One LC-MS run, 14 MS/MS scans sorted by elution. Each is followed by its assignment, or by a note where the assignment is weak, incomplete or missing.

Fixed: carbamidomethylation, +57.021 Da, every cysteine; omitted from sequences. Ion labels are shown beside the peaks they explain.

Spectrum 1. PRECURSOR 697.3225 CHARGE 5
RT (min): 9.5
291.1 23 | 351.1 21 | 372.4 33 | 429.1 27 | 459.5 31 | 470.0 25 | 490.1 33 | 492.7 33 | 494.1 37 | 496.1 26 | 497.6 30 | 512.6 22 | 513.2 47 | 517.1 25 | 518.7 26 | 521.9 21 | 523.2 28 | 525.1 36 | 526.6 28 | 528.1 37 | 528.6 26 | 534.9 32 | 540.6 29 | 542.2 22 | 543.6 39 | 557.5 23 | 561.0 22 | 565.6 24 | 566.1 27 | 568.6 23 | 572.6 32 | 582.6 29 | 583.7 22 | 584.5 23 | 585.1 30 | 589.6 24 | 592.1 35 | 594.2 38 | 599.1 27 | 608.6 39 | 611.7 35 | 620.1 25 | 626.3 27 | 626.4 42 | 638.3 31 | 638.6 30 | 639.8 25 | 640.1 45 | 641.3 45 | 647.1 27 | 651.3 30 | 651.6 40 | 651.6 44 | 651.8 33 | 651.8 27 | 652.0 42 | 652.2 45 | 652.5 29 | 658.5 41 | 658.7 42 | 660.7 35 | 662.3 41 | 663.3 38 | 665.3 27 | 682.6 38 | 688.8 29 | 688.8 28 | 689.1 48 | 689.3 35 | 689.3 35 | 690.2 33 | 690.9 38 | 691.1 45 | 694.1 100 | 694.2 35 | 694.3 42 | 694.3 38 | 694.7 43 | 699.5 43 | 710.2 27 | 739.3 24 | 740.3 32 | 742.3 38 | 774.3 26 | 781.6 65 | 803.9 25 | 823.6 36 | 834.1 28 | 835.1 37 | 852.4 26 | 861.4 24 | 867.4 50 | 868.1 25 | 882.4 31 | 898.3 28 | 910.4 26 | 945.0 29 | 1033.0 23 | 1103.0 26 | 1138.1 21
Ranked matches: unidentified
Neutral mass: 3481.576 Da

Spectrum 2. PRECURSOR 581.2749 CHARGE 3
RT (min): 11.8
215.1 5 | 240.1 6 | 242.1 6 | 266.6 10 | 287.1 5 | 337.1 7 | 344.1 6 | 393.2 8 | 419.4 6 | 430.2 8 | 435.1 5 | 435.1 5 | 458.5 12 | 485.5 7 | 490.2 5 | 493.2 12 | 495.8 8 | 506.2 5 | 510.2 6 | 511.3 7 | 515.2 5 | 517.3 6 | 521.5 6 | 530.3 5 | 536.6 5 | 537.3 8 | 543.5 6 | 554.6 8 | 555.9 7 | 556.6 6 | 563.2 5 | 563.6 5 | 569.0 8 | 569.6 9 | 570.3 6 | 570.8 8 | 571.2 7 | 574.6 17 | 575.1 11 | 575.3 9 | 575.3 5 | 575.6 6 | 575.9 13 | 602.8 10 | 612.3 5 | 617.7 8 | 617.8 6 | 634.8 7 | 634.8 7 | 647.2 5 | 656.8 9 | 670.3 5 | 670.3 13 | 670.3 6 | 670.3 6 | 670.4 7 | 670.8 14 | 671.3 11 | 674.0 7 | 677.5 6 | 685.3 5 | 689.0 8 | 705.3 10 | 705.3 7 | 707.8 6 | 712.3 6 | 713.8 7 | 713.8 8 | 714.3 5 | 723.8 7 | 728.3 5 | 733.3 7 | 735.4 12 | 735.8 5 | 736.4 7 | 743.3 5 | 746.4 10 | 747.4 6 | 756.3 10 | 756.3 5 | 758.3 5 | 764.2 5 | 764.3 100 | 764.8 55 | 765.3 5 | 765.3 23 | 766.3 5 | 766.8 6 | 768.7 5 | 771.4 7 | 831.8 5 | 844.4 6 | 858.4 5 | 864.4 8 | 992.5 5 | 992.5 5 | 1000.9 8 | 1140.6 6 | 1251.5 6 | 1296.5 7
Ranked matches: unidentified
Neutral mass: 1740.803 Da

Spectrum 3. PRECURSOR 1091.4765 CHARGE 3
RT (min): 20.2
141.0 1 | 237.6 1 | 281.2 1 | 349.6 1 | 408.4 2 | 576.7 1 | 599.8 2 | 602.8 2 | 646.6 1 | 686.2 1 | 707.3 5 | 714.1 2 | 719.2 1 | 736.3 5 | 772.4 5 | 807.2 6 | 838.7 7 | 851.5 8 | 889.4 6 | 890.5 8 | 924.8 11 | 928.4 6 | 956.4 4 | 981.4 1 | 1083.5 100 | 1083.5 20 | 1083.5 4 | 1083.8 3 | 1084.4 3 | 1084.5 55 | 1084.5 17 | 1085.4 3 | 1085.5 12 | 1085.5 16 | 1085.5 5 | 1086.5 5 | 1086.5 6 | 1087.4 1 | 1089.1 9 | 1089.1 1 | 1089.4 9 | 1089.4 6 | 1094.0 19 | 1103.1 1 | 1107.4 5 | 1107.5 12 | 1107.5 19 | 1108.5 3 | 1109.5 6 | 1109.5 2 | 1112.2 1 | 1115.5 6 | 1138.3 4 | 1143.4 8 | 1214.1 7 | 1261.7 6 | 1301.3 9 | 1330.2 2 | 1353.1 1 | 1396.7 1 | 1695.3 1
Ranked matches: none found
Neutral mass: 3271.408 Da

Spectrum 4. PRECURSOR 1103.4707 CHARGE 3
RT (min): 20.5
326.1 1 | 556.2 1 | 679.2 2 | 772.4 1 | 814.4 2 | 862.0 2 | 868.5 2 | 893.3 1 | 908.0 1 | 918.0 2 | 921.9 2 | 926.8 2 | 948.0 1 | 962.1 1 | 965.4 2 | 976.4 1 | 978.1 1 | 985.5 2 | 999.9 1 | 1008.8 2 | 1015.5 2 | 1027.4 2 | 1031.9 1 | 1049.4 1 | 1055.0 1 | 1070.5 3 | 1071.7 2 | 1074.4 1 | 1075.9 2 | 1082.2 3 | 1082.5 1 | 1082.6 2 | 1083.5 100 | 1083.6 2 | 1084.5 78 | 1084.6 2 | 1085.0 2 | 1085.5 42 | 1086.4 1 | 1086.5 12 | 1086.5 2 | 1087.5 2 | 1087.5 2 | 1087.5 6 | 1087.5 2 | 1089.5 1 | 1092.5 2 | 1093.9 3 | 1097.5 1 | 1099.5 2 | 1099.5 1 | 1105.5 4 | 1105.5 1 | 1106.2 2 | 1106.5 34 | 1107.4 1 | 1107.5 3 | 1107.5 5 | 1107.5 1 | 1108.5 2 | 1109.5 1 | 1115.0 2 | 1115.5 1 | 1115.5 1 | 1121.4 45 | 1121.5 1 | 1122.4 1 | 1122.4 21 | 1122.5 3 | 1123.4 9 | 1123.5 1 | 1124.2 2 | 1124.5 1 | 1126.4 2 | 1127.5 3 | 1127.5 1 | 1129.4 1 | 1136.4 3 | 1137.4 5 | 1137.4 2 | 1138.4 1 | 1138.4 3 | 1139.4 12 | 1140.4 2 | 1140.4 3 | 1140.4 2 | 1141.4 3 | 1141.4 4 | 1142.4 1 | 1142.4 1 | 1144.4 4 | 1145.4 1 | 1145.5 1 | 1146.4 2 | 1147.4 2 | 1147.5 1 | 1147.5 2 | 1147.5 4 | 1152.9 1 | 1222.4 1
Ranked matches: no peptide assigned
Neutral mass: 3307.390 Da

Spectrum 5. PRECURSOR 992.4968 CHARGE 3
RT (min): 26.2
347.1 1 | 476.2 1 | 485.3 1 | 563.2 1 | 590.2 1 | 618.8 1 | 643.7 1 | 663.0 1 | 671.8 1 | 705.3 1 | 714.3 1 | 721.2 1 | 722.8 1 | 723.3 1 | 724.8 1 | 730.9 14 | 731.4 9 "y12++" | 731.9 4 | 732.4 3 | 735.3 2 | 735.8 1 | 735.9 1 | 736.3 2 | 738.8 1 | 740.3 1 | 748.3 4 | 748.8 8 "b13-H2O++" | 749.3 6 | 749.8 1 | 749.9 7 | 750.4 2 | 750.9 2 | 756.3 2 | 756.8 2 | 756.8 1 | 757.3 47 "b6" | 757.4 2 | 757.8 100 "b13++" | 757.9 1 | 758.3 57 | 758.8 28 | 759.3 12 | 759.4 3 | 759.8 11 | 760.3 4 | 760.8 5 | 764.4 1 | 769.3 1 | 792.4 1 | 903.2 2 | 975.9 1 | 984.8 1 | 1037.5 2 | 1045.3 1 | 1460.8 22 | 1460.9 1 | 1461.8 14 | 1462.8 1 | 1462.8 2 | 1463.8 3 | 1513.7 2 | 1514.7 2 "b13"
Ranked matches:
* FFVLYSNLPSAM[+15.9949]KAM[+15.9949]EKFNGRFFAK: 60%
Neutral mass: 2974.469 Da

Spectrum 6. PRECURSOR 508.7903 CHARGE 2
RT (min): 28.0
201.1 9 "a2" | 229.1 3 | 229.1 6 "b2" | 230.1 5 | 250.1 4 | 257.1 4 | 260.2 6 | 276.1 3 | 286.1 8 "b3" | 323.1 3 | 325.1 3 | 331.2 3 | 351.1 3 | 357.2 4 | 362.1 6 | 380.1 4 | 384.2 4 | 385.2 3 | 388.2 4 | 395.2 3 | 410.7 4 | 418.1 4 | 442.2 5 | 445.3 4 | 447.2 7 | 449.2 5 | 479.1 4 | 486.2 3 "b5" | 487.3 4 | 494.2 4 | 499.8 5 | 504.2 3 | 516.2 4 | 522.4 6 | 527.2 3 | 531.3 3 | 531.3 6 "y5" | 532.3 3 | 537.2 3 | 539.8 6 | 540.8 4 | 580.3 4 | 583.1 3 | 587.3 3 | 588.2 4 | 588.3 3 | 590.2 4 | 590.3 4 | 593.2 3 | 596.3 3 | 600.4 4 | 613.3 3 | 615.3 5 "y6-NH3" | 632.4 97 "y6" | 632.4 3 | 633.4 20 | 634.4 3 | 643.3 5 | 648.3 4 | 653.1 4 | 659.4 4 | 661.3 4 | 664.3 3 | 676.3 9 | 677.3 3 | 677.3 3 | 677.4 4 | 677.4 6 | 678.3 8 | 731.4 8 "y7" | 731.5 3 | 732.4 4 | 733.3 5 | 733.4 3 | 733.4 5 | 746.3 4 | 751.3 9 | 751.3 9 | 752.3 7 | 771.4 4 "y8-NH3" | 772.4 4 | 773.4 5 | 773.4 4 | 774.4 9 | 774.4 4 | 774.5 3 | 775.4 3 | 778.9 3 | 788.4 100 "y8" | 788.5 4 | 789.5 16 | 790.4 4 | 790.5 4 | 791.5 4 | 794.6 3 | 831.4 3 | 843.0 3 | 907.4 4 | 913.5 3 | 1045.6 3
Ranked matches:
* DLGVTSGIVR: 98%
Molecular formula: C43H77N13O15; Monoisotopic mass: 1015.5662 Da; Matched intensity: 38%; Neutral mass: 1015.566 Da

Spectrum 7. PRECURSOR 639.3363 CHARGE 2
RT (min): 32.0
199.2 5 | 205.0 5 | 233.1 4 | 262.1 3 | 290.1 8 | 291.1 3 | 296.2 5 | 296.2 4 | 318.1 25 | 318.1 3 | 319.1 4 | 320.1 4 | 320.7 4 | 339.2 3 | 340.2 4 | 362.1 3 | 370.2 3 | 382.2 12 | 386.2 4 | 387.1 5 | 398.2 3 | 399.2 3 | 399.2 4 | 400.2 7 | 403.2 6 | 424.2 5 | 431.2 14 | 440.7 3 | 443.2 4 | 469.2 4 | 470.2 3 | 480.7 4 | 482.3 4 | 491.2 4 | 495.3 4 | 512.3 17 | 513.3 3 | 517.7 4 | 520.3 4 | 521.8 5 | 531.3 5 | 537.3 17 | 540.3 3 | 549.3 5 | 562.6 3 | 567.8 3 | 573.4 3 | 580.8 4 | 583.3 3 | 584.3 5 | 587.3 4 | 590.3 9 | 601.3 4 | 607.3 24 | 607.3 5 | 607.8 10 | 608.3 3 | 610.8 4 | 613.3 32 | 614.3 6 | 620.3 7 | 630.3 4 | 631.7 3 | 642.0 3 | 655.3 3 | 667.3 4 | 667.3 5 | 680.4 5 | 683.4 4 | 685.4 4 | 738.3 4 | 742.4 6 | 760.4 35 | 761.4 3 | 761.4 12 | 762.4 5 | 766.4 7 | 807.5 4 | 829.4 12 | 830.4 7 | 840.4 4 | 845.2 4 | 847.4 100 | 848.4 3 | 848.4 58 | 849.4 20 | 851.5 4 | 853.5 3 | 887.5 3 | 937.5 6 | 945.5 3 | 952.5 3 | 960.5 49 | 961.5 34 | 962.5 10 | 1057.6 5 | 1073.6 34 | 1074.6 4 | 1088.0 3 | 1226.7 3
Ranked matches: not identified
Neutral mass: 1276.658 Da

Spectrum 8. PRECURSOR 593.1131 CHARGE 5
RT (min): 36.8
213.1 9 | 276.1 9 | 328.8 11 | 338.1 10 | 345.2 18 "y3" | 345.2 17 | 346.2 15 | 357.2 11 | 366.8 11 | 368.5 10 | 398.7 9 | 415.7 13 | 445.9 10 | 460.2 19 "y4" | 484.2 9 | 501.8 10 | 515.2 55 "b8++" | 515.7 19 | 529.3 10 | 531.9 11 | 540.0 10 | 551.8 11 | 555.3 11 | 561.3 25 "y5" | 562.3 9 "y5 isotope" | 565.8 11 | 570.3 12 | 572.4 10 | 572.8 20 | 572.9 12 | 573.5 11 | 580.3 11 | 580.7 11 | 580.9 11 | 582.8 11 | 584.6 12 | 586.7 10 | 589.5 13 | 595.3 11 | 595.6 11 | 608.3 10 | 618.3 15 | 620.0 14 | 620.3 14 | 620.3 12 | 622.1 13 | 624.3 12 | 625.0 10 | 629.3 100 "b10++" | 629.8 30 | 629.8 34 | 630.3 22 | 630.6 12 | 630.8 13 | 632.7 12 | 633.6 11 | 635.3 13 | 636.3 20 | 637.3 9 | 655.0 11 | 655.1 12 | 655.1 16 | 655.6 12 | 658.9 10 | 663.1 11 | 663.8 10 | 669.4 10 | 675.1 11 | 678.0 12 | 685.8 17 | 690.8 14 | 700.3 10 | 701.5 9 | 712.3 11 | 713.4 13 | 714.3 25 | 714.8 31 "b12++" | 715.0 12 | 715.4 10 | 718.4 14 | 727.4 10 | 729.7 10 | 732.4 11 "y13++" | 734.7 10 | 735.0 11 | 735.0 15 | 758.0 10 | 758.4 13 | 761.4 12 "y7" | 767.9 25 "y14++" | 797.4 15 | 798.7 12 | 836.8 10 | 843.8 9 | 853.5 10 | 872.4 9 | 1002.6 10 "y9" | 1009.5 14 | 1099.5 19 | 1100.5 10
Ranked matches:
* HLM[+15.9949]PTRYNIDLGAEFKGKISITDPTK: 98%
Molecular formula: C132H213N35O40S; Monoisotopic mass: 2960.5430 Da; Matched intensity: 22%; Neutral mass: 2960.529 Da

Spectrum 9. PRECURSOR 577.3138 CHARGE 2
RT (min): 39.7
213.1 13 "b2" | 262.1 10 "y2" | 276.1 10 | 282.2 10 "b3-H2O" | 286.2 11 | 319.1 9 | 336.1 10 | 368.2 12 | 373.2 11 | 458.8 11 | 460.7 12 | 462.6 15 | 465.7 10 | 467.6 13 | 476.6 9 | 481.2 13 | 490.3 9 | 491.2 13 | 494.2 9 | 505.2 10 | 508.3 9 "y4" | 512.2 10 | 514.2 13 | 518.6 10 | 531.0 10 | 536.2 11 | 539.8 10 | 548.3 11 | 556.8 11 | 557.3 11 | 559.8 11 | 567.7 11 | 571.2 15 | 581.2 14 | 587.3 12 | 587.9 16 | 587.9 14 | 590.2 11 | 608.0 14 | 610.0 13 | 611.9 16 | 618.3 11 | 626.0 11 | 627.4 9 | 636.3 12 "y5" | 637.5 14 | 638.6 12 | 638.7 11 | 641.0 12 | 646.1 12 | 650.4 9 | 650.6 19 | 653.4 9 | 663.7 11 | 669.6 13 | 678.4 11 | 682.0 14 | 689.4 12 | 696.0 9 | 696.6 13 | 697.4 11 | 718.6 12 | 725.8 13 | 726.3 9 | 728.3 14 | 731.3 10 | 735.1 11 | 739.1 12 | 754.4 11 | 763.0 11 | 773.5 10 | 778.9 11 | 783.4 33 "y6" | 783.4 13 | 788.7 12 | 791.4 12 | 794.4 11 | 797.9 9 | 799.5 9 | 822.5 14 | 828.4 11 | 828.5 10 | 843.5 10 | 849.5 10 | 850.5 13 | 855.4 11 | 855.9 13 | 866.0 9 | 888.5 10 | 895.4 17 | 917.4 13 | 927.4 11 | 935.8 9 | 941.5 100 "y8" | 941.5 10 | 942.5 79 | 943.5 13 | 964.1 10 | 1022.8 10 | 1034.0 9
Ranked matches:
* LVSAFQFVDK: 90%
Molecular formula: C55H84N12O15; Monoisotopic mass: 1152.6179 Da; Matched intensity: 14%; Neutral mass: 1152.613 Da

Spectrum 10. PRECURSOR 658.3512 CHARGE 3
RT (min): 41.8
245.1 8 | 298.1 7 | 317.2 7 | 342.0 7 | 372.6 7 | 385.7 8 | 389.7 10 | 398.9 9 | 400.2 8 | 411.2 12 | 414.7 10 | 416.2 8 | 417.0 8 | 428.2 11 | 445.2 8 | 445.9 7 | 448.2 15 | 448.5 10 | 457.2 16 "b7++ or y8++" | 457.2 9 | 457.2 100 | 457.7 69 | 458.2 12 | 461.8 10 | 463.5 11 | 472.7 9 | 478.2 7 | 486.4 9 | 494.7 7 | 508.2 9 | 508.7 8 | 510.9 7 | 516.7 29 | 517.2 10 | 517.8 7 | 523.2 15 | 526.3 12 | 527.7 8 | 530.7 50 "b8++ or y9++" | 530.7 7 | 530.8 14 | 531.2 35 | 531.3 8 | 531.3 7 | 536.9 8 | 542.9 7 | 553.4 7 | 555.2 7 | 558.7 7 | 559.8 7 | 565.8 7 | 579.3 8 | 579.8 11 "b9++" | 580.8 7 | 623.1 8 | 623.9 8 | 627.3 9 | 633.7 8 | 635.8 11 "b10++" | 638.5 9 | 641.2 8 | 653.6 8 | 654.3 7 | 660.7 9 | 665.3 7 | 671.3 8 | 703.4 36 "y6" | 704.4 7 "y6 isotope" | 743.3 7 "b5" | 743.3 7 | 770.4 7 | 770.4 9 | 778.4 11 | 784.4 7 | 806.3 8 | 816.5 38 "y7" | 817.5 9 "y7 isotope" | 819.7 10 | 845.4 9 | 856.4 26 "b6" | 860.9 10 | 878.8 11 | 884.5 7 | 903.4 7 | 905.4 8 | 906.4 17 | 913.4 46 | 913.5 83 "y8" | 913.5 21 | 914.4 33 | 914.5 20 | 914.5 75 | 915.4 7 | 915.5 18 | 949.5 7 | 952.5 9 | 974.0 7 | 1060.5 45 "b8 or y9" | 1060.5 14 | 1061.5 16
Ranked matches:
* K[+114.0429]HSEFIGFPISLQVEK: 90%
Molecular formula: C91H141N23O26; Monoisotopic mass: 1972.0418 Da; Matched intensity: 23%; Neutral mass: 1972.032 Da

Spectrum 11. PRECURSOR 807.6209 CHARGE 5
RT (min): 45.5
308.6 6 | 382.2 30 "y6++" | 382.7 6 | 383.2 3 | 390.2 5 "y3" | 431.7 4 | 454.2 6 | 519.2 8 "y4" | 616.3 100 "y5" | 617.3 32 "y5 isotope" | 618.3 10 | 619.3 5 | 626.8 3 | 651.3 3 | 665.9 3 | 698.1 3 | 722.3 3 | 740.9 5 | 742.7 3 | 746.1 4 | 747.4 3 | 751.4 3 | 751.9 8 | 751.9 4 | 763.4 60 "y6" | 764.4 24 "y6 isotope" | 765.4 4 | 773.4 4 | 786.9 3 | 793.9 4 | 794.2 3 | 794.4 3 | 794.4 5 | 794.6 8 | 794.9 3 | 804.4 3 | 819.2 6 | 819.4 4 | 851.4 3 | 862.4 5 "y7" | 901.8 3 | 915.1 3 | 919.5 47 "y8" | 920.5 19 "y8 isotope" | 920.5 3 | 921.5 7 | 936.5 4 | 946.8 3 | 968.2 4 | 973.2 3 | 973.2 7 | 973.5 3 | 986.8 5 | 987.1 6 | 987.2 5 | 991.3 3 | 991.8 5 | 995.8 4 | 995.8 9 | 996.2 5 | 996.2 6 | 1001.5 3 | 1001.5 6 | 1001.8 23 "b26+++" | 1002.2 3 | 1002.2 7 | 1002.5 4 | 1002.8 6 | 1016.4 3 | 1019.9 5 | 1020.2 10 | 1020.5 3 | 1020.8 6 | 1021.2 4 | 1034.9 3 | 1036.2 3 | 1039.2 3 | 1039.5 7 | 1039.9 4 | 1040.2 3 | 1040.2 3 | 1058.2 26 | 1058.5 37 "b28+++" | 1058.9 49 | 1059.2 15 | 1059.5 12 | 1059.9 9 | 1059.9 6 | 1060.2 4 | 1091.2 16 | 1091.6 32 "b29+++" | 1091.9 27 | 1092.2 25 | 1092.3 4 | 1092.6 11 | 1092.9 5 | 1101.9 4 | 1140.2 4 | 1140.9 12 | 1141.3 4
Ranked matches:
* ITPADHTRNFVTIRWKTDLSYQVGDSLGVFPENTR: 90%
Molecular formula: C180H277N51O55; Monoisotopic mass: 4033.0446 Da; Matched intensity: 44%; Neutral mass: 4033.068 Da

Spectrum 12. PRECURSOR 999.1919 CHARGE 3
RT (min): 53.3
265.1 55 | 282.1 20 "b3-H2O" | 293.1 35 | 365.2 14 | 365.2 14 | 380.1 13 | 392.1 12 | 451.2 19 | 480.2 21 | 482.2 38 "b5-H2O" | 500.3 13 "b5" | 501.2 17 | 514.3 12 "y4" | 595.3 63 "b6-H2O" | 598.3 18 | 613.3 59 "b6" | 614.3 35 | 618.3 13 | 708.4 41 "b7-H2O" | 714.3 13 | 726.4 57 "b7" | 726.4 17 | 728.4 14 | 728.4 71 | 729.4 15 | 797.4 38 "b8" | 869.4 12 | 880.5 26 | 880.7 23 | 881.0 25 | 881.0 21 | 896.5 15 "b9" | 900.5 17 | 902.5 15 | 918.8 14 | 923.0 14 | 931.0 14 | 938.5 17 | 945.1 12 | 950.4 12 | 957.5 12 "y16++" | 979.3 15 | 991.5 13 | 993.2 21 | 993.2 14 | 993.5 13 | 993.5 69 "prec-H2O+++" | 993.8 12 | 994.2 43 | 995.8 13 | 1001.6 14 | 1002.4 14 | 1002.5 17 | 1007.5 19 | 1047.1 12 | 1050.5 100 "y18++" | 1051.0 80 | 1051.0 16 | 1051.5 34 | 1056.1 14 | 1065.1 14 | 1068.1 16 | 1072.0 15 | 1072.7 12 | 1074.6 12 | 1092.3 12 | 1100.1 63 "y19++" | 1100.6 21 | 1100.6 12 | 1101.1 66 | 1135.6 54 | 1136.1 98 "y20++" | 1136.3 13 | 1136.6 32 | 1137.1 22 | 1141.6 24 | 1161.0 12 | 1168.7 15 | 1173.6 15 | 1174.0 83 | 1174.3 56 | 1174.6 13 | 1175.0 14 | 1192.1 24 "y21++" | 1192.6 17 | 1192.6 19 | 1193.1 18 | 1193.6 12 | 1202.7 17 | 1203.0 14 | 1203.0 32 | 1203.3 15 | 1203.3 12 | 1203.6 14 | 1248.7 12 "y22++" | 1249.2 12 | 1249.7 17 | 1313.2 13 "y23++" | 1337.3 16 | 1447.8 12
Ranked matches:
* EIGAELLAVSVDSQFSHLAWINTPRNK: 90%
Molecular formula: C134H211N37O41; Monoisotopic mass: 2994.5563 Da; Matched intensity: 30%; Neutral mass: 2994.554 Da

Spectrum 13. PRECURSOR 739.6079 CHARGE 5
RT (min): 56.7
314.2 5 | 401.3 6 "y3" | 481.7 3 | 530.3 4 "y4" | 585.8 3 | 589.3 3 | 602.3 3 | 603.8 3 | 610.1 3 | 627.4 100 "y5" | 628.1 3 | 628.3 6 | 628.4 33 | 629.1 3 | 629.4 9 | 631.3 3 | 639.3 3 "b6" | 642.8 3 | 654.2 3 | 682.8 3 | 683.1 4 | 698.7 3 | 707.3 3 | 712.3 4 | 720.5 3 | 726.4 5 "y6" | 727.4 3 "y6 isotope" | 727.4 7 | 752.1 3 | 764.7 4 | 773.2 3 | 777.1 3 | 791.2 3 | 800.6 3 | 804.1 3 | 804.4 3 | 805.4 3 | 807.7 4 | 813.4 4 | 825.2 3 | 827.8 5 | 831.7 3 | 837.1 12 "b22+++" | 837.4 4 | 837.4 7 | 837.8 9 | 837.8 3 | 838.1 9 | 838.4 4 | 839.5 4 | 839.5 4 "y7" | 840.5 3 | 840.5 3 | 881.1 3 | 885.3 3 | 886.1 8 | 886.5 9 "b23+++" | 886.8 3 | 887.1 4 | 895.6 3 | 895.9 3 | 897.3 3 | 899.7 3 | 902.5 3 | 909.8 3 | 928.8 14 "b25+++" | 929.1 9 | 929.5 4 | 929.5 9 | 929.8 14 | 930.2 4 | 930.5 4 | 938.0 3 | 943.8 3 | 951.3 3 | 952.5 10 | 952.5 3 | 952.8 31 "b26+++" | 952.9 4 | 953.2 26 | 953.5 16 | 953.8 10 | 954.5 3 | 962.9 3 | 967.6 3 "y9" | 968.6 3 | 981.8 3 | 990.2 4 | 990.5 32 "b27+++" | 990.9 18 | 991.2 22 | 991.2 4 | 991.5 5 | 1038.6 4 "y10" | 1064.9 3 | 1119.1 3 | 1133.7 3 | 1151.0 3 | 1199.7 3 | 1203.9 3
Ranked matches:
* NPNALERFRVSEVFHGRLAMLAFAGALVPELLR: 90%
Molecular formula: C168H269N49O43S; Monoisotopic mass: 3693.0090 Da; Matched intensity: 34%; Neutral mass: 3693.003 Da

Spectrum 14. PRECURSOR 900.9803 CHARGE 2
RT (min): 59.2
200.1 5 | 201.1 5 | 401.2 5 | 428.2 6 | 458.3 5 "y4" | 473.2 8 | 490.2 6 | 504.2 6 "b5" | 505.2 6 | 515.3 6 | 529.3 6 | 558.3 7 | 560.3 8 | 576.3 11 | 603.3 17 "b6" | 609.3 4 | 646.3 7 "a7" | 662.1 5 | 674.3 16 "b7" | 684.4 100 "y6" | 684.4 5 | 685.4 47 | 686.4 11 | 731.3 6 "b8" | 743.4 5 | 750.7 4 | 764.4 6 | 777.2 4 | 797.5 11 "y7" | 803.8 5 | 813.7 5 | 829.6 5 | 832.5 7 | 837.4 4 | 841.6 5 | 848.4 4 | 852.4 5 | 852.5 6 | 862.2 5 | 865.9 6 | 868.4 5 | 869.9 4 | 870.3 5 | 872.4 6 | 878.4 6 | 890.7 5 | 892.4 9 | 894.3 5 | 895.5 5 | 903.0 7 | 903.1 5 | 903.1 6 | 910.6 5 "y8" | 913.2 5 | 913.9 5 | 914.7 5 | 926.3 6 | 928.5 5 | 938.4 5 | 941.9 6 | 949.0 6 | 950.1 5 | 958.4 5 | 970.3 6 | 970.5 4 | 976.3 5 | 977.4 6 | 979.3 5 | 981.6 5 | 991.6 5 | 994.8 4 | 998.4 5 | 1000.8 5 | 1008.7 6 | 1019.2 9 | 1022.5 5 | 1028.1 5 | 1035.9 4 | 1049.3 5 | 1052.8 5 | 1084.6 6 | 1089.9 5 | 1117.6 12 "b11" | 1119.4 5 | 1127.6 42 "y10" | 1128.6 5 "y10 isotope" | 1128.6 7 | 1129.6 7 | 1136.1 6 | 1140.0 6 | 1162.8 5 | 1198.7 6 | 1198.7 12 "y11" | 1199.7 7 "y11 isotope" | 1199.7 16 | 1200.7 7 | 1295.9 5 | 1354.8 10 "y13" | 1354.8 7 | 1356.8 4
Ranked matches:
* MAMLGVAGCLIPELLGR: 90%
Molecular formula: C78H137N21O21S3; Monoisotopic mass: 1799.9460 Da; Matched intensity: 33%; Neutral mass: 1799.946 Da

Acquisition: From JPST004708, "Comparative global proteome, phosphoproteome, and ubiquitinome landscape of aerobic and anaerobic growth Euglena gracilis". The biological material was derived from Euglena gracilis. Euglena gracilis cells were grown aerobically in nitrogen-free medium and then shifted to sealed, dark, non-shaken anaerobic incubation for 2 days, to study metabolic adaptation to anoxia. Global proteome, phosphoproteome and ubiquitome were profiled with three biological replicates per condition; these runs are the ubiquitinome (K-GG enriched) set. Experimental condition: strain: NIES-48; material: cells; treatment: anaerobic (sealed, dark, no shaking, 2 days); medium: nitrogen-free modified Cramer-Myers medium pH 3.5; extract: K-epsilon-GG ubiquitin remnant peptide enrichment; method: timsTOF HT, 60 min gradient, DDA. The sample was digested using trypsin. Fragment tolerance: 0.5 m/z.